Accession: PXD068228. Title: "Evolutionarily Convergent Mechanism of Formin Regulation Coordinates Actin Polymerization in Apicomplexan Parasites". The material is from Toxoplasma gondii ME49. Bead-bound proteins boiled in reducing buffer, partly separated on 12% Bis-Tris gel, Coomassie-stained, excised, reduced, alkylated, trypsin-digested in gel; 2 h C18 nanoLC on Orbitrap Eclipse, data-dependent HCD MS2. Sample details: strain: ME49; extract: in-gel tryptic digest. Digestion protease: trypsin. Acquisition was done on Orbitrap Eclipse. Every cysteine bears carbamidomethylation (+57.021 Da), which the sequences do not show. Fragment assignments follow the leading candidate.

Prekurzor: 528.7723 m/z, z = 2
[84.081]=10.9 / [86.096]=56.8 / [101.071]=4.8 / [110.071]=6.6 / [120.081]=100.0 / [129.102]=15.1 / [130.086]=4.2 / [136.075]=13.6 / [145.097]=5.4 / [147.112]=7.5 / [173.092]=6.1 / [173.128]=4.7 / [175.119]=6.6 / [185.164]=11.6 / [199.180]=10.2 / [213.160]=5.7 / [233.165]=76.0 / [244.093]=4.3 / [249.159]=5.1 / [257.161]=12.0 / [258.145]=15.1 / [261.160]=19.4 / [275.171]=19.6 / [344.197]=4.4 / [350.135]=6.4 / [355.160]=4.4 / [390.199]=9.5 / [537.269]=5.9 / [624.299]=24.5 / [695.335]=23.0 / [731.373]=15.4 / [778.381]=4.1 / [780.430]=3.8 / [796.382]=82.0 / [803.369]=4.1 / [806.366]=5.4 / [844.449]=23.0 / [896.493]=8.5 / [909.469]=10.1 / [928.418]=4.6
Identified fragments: {"y1": 147.112, "y2": 275.171, "y3": 390.199, "y4": 537.269, "y5": 624.299, "y6": 695.335, "y7": 796.382, "y8": 909.469, "b2": 261.160, "y1-18": 129.102, "y1-17": 130.086, "y2-18": 257.161, "y2-17": 258.145, "b3-18": 344.197, "a2": 233.165, "int TA-28": 145.097, "int TA": 173.092, "int DQ": 244.093, "int SFD": 350.135, "K-17 immonium": 84.081, "L/I immonium": 86.096, "Q immonium": 101.071, "F immonium": 120.081}
Proposed peptides:
  FLTASFDQK [near certain]
PTMs: none
Elemental formula: C49H73N11O15
Calculated mass: 1055.5288 Da
Intensity explained: 79%
Backbone bonds with an ion: 8 of 8
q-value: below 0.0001
Protein: Aminopeptidase n, putative (TGME49_224460, S8EU57)
Residues: 783-791
Taxon: Toxoplasma gondii
Order not fixed by the main ion series: none